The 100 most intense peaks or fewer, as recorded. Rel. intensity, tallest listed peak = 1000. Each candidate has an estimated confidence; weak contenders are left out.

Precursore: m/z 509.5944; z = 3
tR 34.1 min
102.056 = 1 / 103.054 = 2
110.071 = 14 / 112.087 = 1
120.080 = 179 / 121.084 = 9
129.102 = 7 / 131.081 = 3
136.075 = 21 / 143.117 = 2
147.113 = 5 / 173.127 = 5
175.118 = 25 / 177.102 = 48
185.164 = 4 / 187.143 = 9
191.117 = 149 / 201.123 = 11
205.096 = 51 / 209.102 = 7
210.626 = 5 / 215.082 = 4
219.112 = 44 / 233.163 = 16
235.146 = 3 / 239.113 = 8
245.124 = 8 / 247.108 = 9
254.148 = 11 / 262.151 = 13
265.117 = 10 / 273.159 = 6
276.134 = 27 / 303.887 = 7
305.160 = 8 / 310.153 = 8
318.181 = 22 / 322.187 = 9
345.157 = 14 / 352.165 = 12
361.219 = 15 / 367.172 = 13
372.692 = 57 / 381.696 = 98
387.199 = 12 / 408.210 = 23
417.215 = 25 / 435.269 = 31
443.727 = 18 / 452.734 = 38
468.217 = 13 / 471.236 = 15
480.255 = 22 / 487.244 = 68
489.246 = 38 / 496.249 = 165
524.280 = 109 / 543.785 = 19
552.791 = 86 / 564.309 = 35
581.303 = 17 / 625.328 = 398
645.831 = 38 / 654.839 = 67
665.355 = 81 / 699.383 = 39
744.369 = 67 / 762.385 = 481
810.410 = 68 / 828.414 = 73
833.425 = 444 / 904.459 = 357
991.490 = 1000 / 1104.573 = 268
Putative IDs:
- AFGFLSAAHTYVSR	99%
Modifications: none; Precursor error: -4.2 ppm; Backbone bonds with an ion: 12 of 13; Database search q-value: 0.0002; From protein: 1,4-alpha-glucan branching enzyme (PPAR00522_LOCUS14959, A0A7S0YKA0); Position in protein: 776-789; Observed mass: 1525.761 Da
Peak identities:
y9	991.490
y6	762.385
y7	833.425
y5	625.328
y8	904.459
y10	1104.573
immonium F	120.080
y9 2+	496.249
a2	191.117
y4	524.280
y6 2+	381.696
y10 2+	552.791
y9-H2O 2+	487.244
y6-H2O	744.369
y12 2+	654.839
y6-H2O 2+	372.692
internal FG	205.096
internal FG-CO	177.102
b2	219.112
y12-H2O 2+	645.831
y8 2+	452.734
b3	276.134
y1	175.118
y7 2+	417.215
y7-H2O 2+	408.210
internal GFL	318.181
immonium Y	136.075
y10-H2O 2+	543.785
y8-H2O 2+	443.727
y3	361.219
immonium H	110.071
y2	262.151
internal SAAH	367.172
internal FGF	352.165
internal LS	201.123
internal TY	265.117
immonium F M+1	121.084
internal TY-H2O	247.108
internal HT	239.113
y2-NH3	245.124
internal AH	209.102
internal LS-CO	173.127
immonium R-NH3	112.087

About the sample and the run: Source organism: Polytomella sp. SAG 198.80. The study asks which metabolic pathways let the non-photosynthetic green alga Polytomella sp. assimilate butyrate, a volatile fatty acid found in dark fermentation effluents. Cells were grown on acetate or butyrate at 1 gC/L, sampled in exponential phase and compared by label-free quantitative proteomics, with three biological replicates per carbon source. Sample details: strain: SAG 198.80; material: cells; medium: HBP medium with butyrate (1 gC/L); time: exponential growth phase. The peptides result from digestion with trypsin. The instrument in this experiment was Q Exactive HF.